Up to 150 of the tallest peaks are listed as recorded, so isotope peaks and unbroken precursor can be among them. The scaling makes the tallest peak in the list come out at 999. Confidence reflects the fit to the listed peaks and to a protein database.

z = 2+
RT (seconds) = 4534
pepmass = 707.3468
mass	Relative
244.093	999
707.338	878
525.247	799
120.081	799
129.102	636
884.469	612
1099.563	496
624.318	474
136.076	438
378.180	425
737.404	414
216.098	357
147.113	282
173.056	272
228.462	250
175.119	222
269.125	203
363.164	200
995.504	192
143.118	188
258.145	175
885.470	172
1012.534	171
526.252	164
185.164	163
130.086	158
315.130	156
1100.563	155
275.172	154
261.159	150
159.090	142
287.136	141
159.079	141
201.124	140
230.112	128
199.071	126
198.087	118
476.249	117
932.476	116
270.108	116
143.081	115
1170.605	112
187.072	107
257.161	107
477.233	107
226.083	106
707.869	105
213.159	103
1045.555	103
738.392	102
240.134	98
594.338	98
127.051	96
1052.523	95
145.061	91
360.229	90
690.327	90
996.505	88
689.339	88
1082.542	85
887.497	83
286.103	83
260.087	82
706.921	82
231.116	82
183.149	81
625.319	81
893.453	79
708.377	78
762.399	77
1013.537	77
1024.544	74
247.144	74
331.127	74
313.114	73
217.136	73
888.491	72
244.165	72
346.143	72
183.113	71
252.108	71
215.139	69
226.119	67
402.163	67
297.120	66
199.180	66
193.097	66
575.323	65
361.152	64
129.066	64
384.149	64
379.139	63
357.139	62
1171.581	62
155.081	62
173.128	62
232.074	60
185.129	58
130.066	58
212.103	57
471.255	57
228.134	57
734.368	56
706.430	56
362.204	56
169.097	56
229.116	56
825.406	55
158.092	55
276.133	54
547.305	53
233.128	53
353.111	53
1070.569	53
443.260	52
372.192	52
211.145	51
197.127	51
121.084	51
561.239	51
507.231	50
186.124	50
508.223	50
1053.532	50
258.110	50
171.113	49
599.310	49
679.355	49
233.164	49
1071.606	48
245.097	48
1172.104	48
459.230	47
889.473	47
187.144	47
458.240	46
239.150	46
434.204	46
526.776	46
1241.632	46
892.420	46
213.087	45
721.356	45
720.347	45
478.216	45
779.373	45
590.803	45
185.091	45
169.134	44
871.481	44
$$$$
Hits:
- GDAASQFLVFCQK | 99%
Formula: C63H96N16O19S; Precursor mass error: +2.3 ppm; Bonds covered: 11 of 12; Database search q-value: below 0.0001; Protein match: Histone-lysine N-methyltransferase NSD2 (NSD2, O96028); Precursor neutral mass: 1412.679 Da; Residues whose order the peaks leave open: G1-D2
What each peak is:
mz,ion
120.081,imm. F
121.084,imm. F iso1
129.102,y1-18
130.086,y1-17
143.081,AA internal
145.061,a2
147.113,y1
173.056,b2
185.164,LV-28 internal
187.072,DA internal
212.103,AAS-18 internal
213.159,LV internal
216.098,a3
226.083,b3-18
230.112,AAS internal
232.074,CQ internal
233.164,FL-28 internal
244.093,b3
245.097,b3 iso1
247.144,VF internal
257.161,y2-18
258.110,DAA internal
258.145,y2-17
261.159,FL internal
275.172,y2
276.133,QF internal
287.136,a4
297.120,b4-18
315.130,b4
360.229,FLV internal
361.152,y3-17
363.164,SQF internal
378.180,y3
384.149,b5-18
402.163,b5
434.204,ASQF internal
476.249,SQFL internal
478.216,VFCQ internal
508.223,y4-17
525.247,y4
526.252,y4 iso1
624.318,y5
625.319,y5 iso1
737.404,y6
884.469,y7
885.470,y7 iso1
995.504,y8-17
996.505,y8-17 iso1
1012.534,y8
1013.537,y8 iso1
1082.542,y9-17
1099.563,y9
1100.563,y9 iso1
1170.605,y10
1241.632,y11

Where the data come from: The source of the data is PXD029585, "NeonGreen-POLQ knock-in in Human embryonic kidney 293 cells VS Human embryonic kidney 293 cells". The sample comes from Homo sapiens. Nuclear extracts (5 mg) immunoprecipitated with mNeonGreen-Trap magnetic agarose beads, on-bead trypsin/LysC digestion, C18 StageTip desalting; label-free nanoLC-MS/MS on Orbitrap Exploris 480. Recorded for this sample: strain: HEK-293T; material: nuclear extract; extract: mNeonGreen-Trap immunoprecipitation. Digestion protease: trypsin. The peptide ions were fragmented by HCD; the mass spectrometer was Orbitrap Exploris 480.